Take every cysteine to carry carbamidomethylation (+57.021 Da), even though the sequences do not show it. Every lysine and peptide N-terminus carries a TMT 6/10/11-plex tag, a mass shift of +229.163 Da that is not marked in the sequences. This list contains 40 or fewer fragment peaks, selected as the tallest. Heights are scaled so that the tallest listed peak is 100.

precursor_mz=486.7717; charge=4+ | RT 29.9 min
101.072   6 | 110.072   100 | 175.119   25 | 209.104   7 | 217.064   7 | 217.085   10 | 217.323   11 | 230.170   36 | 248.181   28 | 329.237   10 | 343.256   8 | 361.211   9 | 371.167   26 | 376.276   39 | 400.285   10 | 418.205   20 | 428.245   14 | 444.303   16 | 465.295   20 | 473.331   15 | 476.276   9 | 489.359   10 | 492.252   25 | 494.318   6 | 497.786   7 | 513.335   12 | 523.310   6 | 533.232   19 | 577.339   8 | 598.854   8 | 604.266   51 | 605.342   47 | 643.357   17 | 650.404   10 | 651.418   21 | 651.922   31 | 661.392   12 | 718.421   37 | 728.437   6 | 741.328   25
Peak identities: 376.276 is y(1) +K, 513.335 is y(2) +H, 329.237 is b(1) +V, 476.276 is b(2) +M[Oxidation], 497.786 is y(6)-NH3++, 101.072 is immonium Q, 110.072 is immonium H, 230.170 is cleaved tag
Best candidate: VM[Oxidation]SQEIQEQLHK, fairly high, 90%
Modified residues: oxidation on M2; Intensity explained: 28%; Bond coverage: 4 of 11; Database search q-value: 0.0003; Measured neutral mass: 1943.058 Da; Residues the ladder does not order: S3-L10

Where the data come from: Sample from Rattus norvegicus. Sample conditions: material: adenohypophysis; multiplexed conditions: negative control and GnRH (gonadorelin) treated. Peptides were generated by digestion with trypsin. The instrument in this experiment was Q Exactive HF; ions were fragmented by HCD.